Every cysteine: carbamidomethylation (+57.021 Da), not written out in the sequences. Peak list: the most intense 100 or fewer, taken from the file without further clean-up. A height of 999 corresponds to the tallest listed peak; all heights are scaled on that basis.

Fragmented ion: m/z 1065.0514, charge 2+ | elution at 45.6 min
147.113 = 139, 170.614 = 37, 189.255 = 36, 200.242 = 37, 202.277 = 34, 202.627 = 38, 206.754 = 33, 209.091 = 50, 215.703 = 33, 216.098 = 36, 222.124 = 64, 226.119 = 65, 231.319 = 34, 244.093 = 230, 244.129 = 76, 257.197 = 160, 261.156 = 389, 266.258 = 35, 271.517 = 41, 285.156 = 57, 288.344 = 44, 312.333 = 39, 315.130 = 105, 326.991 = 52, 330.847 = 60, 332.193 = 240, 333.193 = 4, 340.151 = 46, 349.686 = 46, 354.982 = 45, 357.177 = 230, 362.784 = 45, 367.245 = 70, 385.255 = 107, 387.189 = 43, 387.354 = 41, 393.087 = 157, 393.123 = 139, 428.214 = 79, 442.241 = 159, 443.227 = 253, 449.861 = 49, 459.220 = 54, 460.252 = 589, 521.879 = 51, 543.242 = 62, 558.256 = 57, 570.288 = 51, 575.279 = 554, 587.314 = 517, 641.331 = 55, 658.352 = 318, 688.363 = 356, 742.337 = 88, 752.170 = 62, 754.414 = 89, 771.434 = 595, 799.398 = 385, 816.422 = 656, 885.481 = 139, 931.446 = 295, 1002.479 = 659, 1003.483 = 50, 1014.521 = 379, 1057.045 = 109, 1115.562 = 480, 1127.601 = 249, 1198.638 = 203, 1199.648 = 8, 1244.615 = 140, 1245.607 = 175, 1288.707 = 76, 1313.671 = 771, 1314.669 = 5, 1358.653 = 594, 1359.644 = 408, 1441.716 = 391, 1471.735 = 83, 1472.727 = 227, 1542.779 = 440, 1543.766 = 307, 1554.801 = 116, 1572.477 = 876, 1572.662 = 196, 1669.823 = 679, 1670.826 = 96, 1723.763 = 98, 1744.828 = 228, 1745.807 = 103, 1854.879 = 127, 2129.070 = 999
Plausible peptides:
* KKQSDAINELADQLDQANK: 0.90
Mods: none; Precursor mass error: +5.7 ppm; Intensity explained: 77%; Bond coverage: 16 of 18; Neutral mass: 2128.088 Da
Explained peaks: y1 147.113; int(QS) 216.098; int(NE) 244.093; y2-NH3 244.129; b2 257.197; y2 261.156; int(ADQ) 315.130; y3 332.193; int(INE) 357.177; b3-H2O 367.245; b3 385.255; int(SDAI) 387.189; int(AINE) 428.214; y4-H2O 442.241; y4-NH3 443.227; int(KQSD) 459.220; y4 460.252; y5-NH3 558.256; b5-NH3 570.288; y5 575.279; b5 587.314; b6-NH3 641.331; b6 658.352; y6 688.363; b7-NH3 754.414; b7 771.434; y7-NH3 799.398; y7 816.422; b8 885.481; y8 931.446; y9 1002.479; y9 iso1 1003.483; b9 1014.521; y10 1115.562; b10 1127.601; b11 1198.638; b11 iso1 1199.648; y11 1244.615; b12 1313.671; b12 iso1 1314.669; y12 1358.653; b13 1441.716; y13 1471.735; y14 1542.779; b14 1554.801; b15 1669.823; b15 iso1 1670.826; y16 1744.828; y17-H2O 1854.879; precursor 2129.070

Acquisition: The sample under study is from Schistosoma mansoni. Sample details: material: esophageal fragment; time: adult, 45 days after mouse infection. Digestion of the proteins employed trypsin.